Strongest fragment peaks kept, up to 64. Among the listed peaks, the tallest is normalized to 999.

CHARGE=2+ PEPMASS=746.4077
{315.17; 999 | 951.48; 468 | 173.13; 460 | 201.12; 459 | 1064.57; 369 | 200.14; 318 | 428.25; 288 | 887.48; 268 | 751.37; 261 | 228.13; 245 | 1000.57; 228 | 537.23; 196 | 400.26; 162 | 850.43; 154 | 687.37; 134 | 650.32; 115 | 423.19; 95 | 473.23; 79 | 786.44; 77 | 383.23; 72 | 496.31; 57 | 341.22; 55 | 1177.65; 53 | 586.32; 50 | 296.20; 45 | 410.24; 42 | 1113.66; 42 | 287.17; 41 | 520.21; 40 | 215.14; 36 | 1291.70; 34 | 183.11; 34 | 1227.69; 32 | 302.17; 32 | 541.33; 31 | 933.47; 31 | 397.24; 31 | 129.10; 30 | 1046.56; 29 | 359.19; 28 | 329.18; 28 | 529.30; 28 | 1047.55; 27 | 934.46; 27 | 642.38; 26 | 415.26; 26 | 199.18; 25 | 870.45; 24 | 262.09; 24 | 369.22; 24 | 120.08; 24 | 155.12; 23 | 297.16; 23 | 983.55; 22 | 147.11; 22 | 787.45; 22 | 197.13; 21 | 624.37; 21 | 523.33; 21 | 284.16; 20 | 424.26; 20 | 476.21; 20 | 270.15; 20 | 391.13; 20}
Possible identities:
* SLNIITVTLNM(ox)EK | near certain, 99%
Elemental formula: C64H114N16O22S; Monoisotopic mass: 1490.8014 Da; Error: -0.4 ppm; Explained intensity: 94%; Bonds covered: 10 of 12; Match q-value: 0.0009; Specificity: one end was not made by the enzyme; Residues whose order the peaks leave open: S1-L2, M11-E12
Matched peaks: [(147.11, "y1"), (423.19, "y3"), (537.23, "y4"), (650.32, "y5"), (751.37, "y6"), (850.43, "y7"), (951.48, "y8"), (1064.57, "y9"), (1177.65, "y10"), (1291.70, "y11"), (201.12, "b2"), (315.17, "b3"), (428.25, "b4"), (541.33, "b5"), (642.38, "b6"), (129.10, "y1-18"), (359.19, "y3-64"), (473.23, "y4-64"), (520.21, "y4-17"), (586.32, "y5-64"), (687.37, "y6-64"), (786.44, "y7-64"), (887.48, "y8-64"), (933.47, "y8-18"), (934.46, "y8-17"), (1000.57, "y9-64"), (1046.56, "y9-18"), (1047.55, "y9-17"), (1113.66, "y10-64"), (1227.69, "y11-64"), (183.11, "b2-18"), (297.16, "b3-18"), (410.24, "b4-18"), (523.33, "b5-18"), (624.37, "b6-18"), (173.13, "a2"), (287.17, "a3"), (400.26, "a4"), (197.13, "internal IT-18"), (200.14, "internal LN-28"), (215.14, "internal IT"), (228.13, "internal LN"), (262.09, "internal NM(ox)"), (284.16, "internal TVT-18"), (302.17, "internal TVT"), (329.18, "internal TLN"), (341.22, "internal LNI"), (391.13, "internal NM(ox)E"), (415.26, "internal ITVT"), (476.21, "internal TLNM(ox)")]

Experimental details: Sample source (organism): Homo sapiens. Conditions of this sample: strain: HEK293; material: immunoprecipitated FLAG-DVL3 gel band from cells; genotype: FLAG-DVL3 overexpression; extract: in-gel trypsin/chymotrypsin digest, unenriched; method: nanoLC-MS/MS DDA HCD, 65 min gradient. Digested with trypsin. Method used for fragmentation: HCD.